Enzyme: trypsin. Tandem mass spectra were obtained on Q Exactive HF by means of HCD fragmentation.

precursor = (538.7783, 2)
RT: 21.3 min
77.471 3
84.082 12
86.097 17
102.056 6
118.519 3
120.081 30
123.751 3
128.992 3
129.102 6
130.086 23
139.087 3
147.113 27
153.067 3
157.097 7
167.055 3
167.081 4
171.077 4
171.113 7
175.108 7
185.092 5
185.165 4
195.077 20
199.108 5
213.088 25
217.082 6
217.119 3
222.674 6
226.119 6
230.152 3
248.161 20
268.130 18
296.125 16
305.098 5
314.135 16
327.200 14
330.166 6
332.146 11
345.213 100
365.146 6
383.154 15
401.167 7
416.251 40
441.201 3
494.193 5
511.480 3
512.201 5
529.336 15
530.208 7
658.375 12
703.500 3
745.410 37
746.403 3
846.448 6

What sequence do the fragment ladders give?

Precursor m/z 538.7783, charge 2+, neutral mass 1075.542 Da.

y series, reading in from the C-terminus, initial value water plus a proton (19.018):
y1 147.113: +128.095 = K
y2 248.161: +101.048 = T
y3 345.213: +97.052 = P
y4 416.251: +71.038 = A
y5 529.336: +113.085 = L/I
y6 658.375: +129.039 = E
y7 745.410: +87.035 = S
Gap from the last y ion to MH+: 331.14 = a stretch that the mass alone does not identify

Together the steps give <gap 331.14>SELAPTK, with each open stretch written as its mass. L = Leu or Ile.

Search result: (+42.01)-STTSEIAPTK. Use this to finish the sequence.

(+42.01)-STT weighs 331.138, for the gap of 331.14.
Whole peptide: calculated 1075.540 Da, measured 1075.542.

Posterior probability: 99%
Interpreted peaks:
- 147.113: y1
- 248.161: y2
- 345.213: y3
- 416.251: y4
- 529.336: y5
- 658.375: y6
- 745.410: y7
- 332.146: b3
- 129.102: y1-H2O
- 130.086: y1-NH3
- 230.152: y2-H2O
- 327.200: y3-H2O
- 213.088: b2-H2O
- 314.135: b3-H2O
- 401.167: b4-H2O
- 530.208: b5-H2O
- 102.056: a1
- 171.113: internal PT-CO
- 199.108: internal PT
- 217.082: internal SE
- 330.166: internal SEI
- 84.082: immonium K-NH3
- 86.097: immonium L/I